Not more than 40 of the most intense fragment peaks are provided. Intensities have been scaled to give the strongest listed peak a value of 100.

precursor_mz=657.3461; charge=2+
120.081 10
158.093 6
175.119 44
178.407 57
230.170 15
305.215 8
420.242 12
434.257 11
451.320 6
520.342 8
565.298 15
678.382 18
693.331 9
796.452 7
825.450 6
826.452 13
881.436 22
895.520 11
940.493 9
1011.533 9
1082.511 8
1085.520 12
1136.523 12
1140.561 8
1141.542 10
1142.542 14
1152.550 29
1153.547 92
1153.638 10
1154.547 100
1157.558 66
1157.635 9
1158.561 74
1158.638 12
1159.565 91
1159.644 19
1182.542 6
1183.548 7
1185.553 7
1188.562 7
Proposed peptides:
1. (tmtpro)-EMIFNAER, probability 90%
Modified residues: a TMTpro tag on the N-terminus
Share of listed intensity explained: 13%
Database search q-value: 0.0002
Protein's organism: Homo sapiens
Neutral mass: 1312.678 Da
Order taken from the database: N5-E7
Explained peaks:
| m/z | ion |
|---|---|
| 175.119 | y1 |
| 678.382 | b3 |
| 565.298 | b2 |
| 434.257 | b1 |
| 120.081 | immonium F |
| 305.215 | whole tag |
| 158.093 | y1-NH3 |
| 825.450 | b4 |

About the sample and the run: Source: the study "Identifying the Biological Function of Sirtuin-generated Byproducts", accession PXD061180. Sample organism: Homo sapiens. Sample details: strain: HCT116; material: cell lysate; extract: soluble fraction after 48-58 °C heat gradient; multiplexed treatments: water control, O-acetyl-ADP-ribose, ADP-ribose, nicotinamide, NAD, AMP (1 mM each). Digestion of the proteins employed trypsin. The peptide ions were fragmented by HCD; the mass spectrometer was Orbitrap Fusion Lumos.